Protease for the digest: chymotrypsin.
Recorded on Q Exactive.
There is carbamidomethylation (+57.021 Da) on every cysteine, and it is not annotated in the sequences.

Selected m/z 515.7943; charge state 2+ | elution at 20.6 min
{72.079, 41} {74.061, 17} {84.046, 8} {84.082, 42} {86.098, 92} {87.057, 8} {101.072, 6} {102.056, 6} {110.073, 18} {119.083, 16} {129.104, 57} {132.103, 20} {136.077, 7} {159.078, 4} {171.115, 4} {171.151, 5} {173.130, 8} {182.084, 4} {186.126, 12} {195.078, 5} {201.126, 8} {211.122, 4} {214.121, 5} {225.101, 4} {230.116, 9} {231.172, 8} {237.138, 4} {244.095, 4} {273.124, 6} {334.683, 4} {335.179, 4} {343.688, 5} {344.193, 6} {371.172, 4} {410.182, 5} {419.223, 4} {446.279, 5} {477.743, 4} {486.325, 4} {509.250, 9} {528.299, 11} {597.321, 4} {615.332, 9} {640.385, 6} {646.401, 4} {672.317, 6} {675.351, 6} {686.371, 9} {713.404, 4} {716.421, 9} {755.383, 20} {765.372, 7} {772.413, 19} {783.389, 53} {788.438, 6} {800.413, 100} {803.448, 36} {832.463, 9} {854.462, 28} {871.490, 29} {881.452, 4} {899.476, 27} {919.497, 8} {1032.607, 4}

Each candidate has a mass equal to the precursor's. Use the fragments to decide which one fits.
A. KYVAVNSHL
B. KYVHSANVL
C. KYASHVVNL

B, that is, KYVHSANVL.

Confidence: almost certain
Annotated peaks: 84.08 immonium K-NH3, 86.10 immonium L/I, 87.06 immonium N, 110.07 immonium H, 132.10 y1, 136.08 immonium Y, 159.08 internal SA, 186.13 internal NV-CO, 214.12 internal NV, 225.10 internal HS, 231.17 y2, 237.14 internal VH, 273.12 internal SAN, 334.68 b6-H2O^2+, 335.18 b6-NH3^2+, 343.69 b6^2+, 410.18 internal HSAN, 528.30 b4, 597.32 b5-H2O, 615.33 b5, 686.37 b6, 772.41 a7, 783.39 b7-NH3, 800.41 b7, 871.49 a8, 899.48 b8